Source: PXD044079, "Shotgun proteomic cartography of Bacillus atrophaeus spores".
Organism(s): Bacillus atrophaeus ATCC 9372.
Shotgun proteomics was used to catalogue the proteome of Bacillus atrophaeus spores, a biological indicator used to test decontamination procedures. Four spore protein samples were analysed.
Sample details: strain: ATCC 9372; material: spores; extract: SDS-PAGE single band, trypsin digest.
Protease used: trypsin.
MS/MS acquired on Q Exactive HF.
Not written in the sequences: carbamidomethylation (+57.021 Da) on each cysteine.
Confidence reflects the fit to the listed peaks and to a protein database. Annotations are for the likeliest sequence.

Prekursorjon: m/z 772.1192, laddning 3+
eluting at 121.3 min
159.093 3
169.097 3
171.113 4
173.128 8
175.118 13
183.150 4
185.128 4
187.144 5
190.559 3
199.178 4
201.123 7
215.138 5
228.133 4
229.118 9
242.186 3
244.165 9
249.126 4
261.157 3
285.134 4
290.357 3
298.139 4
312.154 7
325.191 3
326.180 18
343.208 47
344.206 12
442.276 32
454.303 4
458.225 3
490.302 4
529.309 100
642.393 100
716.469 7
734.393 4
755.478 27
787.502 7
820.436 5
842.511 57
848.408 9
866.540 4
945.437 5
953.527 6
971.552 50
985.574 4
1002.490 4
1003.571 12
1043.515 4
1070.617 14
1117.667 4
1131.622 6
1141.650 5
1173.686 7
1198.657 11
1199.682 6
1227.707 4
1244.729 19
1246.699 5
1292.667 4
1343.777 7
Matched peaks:
175.118 y1
343.208 y3
442.276 y4
529.309 y5
642.393 y6
755.478 y7
842.511 y8
971.552 y9
1070.617 y10
1141.650 y11
1198.657 y12
242.186 b2
716.469 b6
787.502 b7
1003.571 b9
1173.686 b11
1244.729 b12
1343.777 b13
326.180 y3-NH3
953.527 y9-H2O
985.574 b9-H2O
1227.707 b12-NH3
169.097 internal PA
171.113 internal LG
173.128 internal SL-CO
185.128 internal IA
187.144 internal TI-CO
201.123 internal SL
215.138 internal TI
228.133 internal GAV
229.118 internal VE
261.157 internal LF
490.302 internal KLFT
Match: LKLFTIAESLGAVESLISVPAR - almost certain
Error: +2.2 ppm | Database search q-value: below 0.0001 | Stretches of unproven order: L1-K2, L3-I6, E8-S9, P20-A21